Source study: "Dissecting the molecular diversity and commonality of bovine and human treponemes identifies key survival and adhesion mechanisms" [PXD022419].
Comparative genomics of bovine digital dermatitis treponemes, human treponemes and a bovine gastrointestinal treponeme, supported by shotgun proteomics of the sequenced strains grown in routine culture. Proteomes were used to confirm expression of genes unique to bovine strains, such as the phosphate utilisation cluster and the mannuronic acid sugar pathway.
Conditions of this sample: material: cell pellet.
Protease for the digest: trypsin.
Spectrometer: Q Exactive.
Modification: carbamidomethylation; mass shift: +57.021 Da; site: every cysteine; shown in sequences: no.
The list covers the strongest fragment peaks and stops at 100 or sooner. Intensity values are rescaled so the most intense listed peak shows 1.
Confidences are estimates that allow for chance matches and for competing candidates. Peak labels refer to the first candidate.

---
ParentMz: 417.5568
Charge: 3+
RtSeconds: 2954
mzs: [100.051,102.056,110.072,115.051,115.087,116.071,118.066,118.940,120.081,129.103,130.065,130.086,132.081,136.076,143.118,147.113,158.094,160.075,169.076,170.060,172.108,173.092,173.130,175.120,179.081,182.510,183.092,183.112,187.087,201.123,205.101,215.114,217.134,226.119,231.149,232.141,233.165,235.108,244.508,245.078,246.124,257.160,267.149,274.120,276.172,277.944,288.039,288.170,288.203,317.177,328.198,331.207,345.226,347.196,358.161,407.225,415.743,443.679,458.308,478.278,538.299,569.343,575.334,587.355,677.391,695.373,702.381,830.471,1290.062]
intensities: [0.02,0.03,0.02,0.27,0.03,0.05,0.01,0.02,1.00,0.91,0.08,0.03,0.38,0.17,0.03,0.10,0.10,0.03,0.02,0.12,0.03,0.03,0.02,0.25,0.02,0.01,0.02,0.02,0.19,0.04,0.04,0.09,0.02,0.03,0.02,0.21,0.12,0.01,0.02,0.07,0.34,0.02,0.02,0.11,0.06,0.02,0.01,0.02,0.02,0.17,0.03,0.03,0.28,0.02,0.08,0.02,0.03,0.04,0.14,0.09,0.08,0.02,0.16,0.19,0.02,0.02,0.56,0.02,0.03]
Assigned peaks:
| m/z | ion |
|---|---|
| 102.056 | immonium E |
| 120.081 | immonium F |
| 158.094 | y1-NH3+ |
| 175.120 | y1+ |
| 215.114 | y2-NH3+ |
| 232.141 | y2+ |
| 245.078 | int(DE) |
| 246.124 | a2+ |
| 274.120 | b2+ |
| 276.172 | int(FK) |
| 328.198 | y3-NH3+ |
| 345.226 | y3+ |
| 358.161 | int(DEL) |
| 407.225 | y7-NH3++ |
| 415.743 | y7++ |
| 458.308 | y4+ |
| 569.343 | y5-H2O+ |
| 587.355 | y5+ |
| 702.381 | y6+ |
| 830.471 | y7+ |
Matches:
  SWFKDELIGR (prob. 98%)
PTMs: none
Molecular formula: C58H87N15O16
Intensity explained: 50%
Measured neutral mass: 1249.649 Da
Stretches of unproven order: S1-W2